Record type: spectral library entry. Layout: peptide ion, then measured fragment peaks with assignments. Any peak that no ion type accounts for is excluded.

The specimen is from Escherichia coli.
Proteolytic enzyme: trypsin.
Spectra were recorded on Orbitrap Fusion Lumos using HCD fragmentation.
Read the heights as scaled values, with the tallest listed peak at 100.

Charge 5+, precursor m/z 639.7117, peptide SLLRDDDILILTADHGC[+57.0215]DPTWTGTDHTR
159.092 10.8% = imm W
173.129 5.5% = a2
199.181 13.8% = internal LL-CO
201.124 4.0% = b2
227.176 7.0% = internal LL
343.666 3.3% = y6++
394.190 10.5% = y7++
408.200 5.3% = b7++
413.227 5.0% = y3
464.743 10.3% = b8++
487.230 5.8% = y8++
512.279 3.8% = b9-H2O++
521.284 19.6% = b9++
528.254 3.0% = y4
577.827 16.7% = b10++
585.912 3.9% = y15+++
586.281 12.4% = y10++
609.591 17.9% = y16+++
629.303 3.5% = y5
634.369 9.3% = b11++
636.109 3.0% = prec-H2O^5
643.273 59.3% = y17+++
680.969 100.0% = y18+++
684.893 3.4% = b12++
686.324 26.3% = y6
718.664 83.3% = y19+++
756.359 25.5% = y20+++
787.373 28.5% = y7
815.393 51.8% = b7
928.477 82.1% = b8
964.406 5.5% = y17++
973.451 8.1% = y8
1041.561 63.0% = b9
1154.646 13.3% = b10
Conf.: high